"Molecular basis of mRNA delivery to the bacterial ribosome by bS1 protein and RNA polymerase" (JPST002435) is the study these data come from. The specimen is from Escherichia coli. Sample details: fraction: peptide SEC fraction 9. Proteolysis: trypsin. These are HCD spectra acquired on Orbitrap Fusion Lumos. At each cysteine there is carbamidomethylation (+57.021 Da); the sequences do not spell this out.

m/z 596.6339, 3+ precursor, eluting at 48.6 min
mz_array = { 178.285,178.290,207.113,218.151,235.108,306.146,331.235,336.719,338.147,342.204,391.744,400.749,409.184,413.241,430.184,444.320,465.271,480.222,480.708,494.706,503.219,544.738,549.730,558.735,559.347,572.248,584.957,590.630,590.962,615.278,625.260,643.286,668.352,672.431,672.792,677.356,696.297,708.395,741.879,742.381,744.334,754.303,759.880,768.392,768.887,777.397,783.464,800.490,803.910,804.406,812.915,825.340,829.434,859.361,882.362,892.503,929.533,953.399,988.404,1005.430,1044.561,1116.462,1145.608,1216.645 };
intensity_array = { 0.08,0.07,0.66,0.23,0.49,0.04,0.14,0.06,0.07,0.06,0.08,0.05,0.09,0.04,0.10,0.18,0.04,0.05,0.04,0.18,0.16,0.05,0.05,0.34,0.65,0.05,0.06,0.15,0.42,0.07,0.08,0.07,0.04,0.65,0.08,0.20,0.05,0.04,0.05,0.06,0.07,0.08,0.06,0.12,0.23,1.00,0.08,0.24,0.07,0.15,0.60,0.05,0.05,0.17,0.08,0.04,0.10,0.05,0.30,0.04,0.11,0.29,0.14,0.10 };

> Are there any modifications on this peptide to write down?
No, none.

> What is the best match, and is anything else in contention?
YAAEHATDEQIDLLAK (very high)

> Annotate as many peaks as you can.
| m/z | ion |
|---|---|
| 207.113 | a2+ |
| 218.151 | y2+ |
| 235.108 | b2+ |
| 306.146 | b3+ |
| 331.235 | y3+ |
| 336.719 | y6++ |
| 338.147 | int(AEH) |
| 342.204 | int(IDL) |
| 391.744 | y7-H2O++ |
| 400.749 | y7++ |
| 409.184 | int(AAEH) |
| 413.241 | int(DLLA) |
| 430.184 | b8++ |
| 444.320 | y4+ |
| 465.271 | y8++ |
| 494.706 | b9++ |
| 549.730 | b10-H2O++ |
| 558.735 | b10++ |
| 559.347 | y5+ |
| 572.248 | b5+ |
| 590.630 | precursor-H2O+++ |
| 590.962 | precursor-NH3+++ |
| 615.278 | b11++ |
| 643.286 | b6+ |
| 668.352 | y12-H2O++ |
| 672.431 | y6+ |
| 672.792 | b12++ |
| 677.356 | y12++ |
| 741.879 | y13++ |
| 742.381 | y13++ isotope |
| 744.334 | b7+ |
| 768.392 | y14-H2O++ |
| 768.887 | y14-NH3++ |
| 777.397 | y14++ |
| 783.464 | y7-NH3+ |
| 800.490 | y7+ |
| 803.910 | y15-H2O++ |
| 804.406 | y15-NH3++ |
| 812.915 | y15++ |
| 859.361 | b8+ |
| 929.533 | y8+ |
| 988.404 | b9+ |
| 1044.561 | y9+ |
| 1116.462 | b10+ |
| 1145.608 | y10+ |
| 1216.645 | y11+ |

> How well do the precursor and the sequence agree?
Calculation gives m/z 596.6319, hence an error of +3.4 ppm.

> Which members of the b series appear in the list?
b2, b3, b5, b6, b7, b8, b9, b10, b11 and b12.

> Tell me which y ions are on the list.
y2, y3, y4, y5, y6, y7, y8, y9, y10, y11, y12, y13, y14 and y15.

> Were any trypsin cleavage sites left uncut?
None were missed.